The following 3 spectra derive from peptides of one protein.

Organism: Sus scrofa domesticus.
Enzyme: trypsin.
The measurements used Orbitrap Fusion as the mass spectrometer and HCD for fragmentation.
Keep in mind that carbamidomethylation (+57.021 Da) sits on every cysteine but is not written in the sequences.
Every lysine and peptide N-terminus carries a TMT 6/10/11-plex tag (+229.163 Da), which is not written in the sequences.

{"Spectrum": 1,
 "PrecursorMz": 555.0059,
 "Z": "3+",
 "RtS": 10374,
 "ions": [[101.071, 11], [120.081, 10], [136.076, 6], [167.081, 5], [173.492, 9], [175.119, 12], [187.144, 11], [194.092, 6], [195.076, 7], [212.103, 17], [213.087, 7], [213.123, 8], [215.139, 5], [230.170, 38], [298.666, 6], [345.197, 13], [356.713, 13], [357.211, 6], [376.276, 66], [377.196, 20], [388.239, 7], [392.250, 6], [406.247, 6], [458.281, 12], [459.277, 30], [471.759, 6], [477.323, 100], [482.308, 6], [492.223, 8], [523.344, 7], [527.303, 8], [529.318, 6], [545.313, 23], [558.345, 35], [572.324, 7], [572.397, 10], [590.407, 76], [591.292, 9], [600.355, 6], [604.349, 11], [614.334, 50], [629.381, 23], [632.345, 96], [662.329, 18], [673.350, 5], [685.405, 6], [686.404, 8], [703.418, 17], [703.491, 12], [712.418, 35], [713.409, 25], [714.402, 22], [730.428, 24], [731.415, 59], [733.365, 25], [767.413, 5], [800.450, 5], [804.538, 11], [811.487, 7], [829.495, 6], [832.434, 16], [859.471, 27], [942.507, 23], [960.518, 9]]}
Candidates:
1. DLSSVQTLLTK: high
Labelled peaks: 477.323 is y2, 632.345 is b4, 590.407 is y3, 376.276 is y1, 731.415 is b5, 614.334 is b4-H2O, 230.170 is whole tag, 859.471 is b6, 713.409 is b5-H2O, 942.507 is b7-H2O, 545.313 is b3, 703.418 is a5, 345.197 is b1, 703.491 is y4, 458.281 is b2, 187.144 is internal-TL-CO, 804.538 is y5, 604.349 is a4, 101.071 is immonium Q, 572.397 is y3-H2O, 960.518 is b7, 527.303 is b3-H2O, 215.139 is internal-TL
Looks chimeric with: ADIANLADEFK/3 at m/z 555.65, with 523.344 is y2, 529.318 is b3, 600.355 is b4, 714.402 is b5, 767.413 is y4

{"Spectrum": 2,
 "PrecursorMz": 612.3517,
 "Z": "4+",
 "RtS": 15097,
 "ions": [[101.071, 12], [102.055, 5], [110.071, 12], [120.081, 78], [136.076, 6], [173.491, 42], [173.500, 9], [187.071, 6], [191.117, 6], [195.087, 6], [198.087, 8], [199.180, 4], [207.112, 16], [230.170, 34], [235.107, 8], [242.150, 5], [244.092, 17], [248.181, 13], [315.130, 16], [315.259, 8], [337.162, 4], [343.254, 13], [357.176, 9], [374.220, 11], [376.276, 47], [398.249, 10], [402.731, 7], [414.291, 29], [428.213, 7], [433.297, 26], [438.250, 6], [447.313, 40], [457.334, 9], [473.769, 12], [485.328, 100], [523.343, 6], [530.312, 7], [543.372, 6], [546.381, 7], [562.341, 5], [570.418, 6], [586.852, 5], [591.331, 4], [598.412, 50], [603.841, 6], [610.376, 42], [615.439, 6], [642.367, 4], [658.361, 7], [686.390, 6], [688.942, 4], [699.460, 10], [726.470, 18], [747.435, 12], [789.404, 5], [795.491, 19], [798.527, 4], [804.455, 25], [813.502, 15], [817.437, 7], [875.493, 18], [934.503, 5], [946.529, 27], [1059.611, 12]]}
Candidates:
1. IAALQSFADQLIAAGHYAK: high
Labelled peaks: 485.328 is b3, 120.081 is immonium F, 598.412 is b4, 376.276 is y1, 610.376 is y3, 447.313 is y2, 230.170 is whole tag, 414.291 is b2, 946.529 is y7, 804.455 is y5, 795.491 is b6-H2O, 875.493 is y6, 726.470 is b5, 244.092 is internal-DQ, 207.112 is internal-SF-CO, 315.130 is internal-ADQ, 813.502 is b6, 343.254 is b1, 101.071 is immonium Q, 747.435 is y4, 110.071 is immonium H, 473.769 is y7 2+, 1059.611 is y8, 374.220 is y4 2+, 357.176 is internal-DQL, 457.334 is a3, 235.107 is internal-SF, 315.259 is a1, 530.312 is y8 2+, 428.213 is internal-ADQL, 402.731 is y5 2+, 438.250 is y6 2+, 136.076 is immonium Y, 187.071 is internal-AD, 570.418 is a4, 195.087 is internal-GH, 242.150 is internal-LQ, 586.852 is y9 2+, 337.162 is internal-AAGH, 642.367 is y10-NH3 2+

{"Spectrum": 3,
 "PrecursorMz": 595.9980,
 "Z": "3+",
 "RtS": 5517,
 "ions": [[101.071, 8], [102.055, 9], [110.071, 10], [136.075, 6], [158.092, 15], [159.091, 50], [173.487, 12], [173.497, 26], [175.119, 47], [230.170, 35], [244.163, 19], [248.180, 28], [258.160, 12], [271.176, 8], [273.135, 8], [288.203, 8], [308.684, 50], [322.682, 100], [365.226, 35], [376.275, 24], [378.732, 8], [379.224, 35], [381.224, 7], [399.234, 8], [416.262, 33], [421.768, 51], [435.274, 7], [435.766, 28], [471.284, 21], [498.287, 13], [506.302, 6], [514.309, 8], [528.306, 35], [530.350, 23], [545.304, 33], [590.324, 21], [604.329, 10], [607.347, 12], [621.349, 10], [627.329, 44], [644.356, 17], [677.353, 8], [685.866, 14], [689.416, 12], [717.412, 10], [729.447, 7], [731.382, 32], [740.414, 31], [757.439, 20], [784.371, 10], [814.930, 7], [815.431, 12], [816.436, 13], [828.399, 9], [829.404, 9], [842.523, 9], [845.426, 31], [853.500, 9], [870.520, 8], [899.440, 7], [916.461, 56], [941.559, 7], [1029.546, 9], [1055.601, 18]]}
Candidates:
1. REELIANWEQIR: high
Labelled peaks: 322.682 is b3 2+, 916.461 is y7, 159.091 is immonium W, 175.119 is y1, 627.329 is b3-NH3, 230.170 is whole tag, 379.224 is b4 2+, 528.306 is b7 2+, 545.304 is y4, 416.262 is y3, 731.382 is y5, 845.426 is y6, 740.414 is b4-NH3, 435.766 is b5 2+, 590.324 is precursor-NH3 3+, 471.284 is b6 2+, 757.439 is b4, 1055.601 is b7, 644.356 is b3, 158.092 is y1-NH3, 685.866 is b9 2+, 498.287 is b2-NH3, 258.160 is b2 2+, 621.349 is b8 2+, 853.500 is b5-NH3, 1029.546 is y8, 102.055 is immonium E, 829.404 is y6-NH3 isotope, 842.523 is a5, 828.399 is y6-NH3, 271.176 is y2-NH3, 288.203 is y2, 870.520 is b5, 399.234 is y3-NH3, 677.353 is b9-NH3 2+, 101.071 is immonium Q, 729.447 is a4, 899.440 is y7-NH3, 941.559 is b6

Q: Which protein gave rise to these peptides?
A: Spectrin alpha chain, non-erythrocytic 1 (SPTAN1, A0A0B8RZ36).